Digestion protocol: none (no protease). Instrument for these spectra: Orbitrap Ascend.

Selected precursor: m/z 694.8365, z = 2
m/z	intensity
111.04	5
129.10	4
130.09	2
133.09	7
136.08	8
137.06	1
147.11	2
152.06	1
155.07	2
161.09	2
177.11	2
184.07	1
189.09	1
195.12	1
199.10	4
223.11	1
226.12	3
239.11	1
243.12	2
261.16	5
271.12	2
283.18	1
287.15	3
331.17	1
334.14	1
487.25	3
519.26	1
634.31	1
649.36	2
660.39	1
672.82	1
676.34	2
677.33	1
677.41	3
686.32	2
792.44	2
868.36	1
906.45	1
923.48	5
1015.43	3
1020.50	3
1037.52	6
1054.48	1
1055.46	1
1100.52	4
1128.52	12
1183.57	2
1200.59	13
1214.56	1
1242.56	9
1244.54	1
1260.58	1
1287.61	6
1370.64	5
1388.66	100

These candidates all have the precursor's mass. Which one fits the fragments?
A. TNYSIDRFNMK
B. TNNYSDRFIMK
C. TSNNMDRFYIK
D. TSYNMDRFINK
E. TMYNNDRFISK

TSYNMDRFINK, option D. Looking at matched b and y ions, we get 4 for A, 3 for B, 5 for C, 14 for D and 3 for E.

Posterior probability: 99%
Peak labels:
ion	m/z
y1	147.11
y2	261.16
y5	677.41
y6	792.44
y7	923.48
y8	1037.52
y8++	519.26
y9	1200.59
y10	1287.61
b2	189.09
b7	868.36
b8	1015.43
b9	1128.52
b10	1242.56
y1-H2O	129.10
y1-NH3	130.09
y5-NH3	660.39
y7-NH3	906.45
y8-NH3	1020.50
y9-NH3	1183.57
b3-H2O	334.14
a2	161.09
a9	1100.52
a10	1214.56
prec-NH3++	686.32
prec	1388.66
immonium Y	136.08